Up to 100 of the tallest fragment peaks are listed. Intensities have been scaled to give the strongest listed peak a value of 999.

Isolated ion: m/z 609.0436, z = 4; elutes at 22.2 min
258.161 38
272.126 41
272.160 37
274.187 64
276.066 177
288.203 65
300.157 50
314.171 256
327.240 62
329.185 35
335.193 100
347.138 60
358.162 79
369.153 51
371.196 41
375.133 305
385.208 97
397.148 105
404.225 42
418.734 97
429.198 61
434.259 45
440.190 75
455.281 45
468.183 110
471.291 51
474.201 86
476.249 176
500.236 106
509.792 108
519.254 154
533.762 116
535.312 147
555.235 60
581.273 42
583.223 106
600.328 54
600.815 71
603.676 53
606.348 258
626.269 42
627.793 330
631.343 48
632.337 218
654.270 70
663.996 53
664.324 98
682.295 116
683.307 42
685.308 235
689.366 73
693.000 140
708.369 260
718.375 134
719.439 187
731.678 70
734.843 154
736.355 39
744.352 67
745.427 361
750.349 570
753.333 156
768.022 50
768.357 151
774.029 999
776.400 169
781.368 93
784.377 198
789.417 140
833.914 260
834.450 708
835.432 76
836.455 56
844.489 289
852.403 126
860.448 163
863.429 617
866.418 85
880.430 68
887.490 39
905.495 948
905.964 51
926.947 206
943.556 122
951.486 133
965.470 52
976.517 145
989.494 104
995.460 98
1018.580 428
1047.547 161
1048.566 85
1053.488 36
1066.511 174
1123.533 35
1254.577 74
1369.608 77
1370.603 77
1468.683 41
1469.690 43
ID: IAGDSHWVVVDGMDDKGNYQVK
P(correct): 99%
Modifications: none | Calculated mass: 2432.1431 Da | Bond coverage: 14 of 21 | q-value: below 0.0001 | Protein: Peptidase C39 domain-containing protein (MXAN_0115, Q1DG25) | Position in protein: 171-192 | Protein's organism: Myxococcus xanthus | Neutral mass: 2432.145 Da
Peak identities:
272.126  int. VDG
314.171  int. VVD
371.196  int. VVDG
397.148  int. GDSH
418.734  y7++
476.249  y8++
533.762  y9++
581.273  b6+
627.793  y11++
663.996  y17+++
685.308  y12++
693.000  y18+++
708.369  y6+
734.843  y13++
750.349  y20+++
774.029  y21+++
784.377  y14++
833.914  y15++
836.455  y7+
866.418  b8+
926.947  y16++
951.486  y8+
1066.511  y9+
1254.577  y11+
1369.608  y12+
1370.603  y12+ iso1
1468.683  y13+
1469.690  y13+ iso1
Probably mixed in: C(cam)DVVLIDTAGR [z=2] - b2+ 276.066, b3+ 375.133, y4+ 404.225, b4+ 474.201, y5+ 519.254, y6+ 632.337, y7+ 745.427, y8+ 844.489, y9+ 943.556

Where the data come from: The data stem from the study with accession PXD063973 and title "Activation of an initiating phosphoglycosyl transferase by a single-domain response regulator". Species sampled: Myxococcus xanthus DK 1622. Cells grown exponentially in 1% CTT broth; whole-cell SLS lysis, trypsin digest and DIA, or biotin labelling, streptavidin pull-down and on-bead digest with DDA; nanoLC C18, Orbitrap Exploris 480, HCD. Recorded for this sample: strain: DK1622 background; material: cells. The peptides come from proteins digested with trypsin. The mass spectrometer used was Orbitrap Exploris 480, with HCD as the fragmentation method.